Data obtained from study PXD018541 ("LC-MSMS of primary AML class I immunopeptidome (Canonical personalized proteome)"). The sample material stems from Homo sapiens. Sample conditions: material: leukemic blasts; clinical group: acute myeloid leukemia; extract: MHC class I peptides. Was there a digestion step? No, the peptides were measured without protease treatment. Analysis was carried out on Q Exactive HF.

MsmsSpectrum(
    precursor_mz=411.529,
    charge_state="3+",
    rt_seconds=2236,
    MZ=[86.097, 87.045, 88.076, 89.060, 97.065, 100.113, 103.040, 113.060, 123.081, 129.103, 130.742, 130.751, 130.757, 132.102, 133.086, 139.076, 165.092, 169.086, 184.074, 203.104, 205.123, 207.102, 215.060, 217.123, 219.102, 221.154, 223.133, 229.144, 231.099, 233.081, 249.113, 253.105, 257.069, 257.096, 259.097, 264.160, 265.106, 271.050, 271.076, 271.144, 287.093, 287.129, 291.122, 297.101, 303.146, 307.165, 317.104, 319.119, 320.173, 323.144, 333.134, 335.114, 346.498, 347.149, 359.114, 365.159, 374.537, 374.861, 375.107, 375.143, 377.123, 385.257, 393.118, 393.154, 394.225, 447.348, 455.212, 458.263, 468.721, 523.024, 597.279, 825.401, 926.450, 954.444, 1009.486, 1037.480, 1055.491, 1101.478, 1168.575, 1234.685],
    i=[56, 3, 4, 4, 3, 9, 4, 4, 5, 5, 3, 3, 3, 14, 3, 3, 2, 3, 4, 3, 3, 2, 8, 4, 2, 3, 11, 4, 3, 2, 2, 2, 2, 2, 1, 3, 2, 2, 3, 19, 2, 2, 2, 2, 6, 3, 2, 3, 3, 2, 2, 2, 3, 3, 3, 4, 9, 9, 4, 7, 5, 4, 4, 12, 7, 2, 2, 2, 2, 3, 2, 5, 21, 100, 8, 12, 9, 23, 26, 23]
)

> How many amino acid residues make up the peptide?
9 amino acid residues.

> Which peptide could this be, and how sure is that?
YRYGREEM(ox)L (0.85)

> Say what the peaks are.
{"86.097": "immonium L/I", "132.102": "y(1)", "303.146": "b(2)-NH3", "320.173": "b(2)", "468.721": "b(7)-H2O^2", "825.401": "b(6)", "926.450": "a(7)", "954.444": "b(7)", "1037.480": "b(8)-CH4SO", "1101.478": "b(8)"}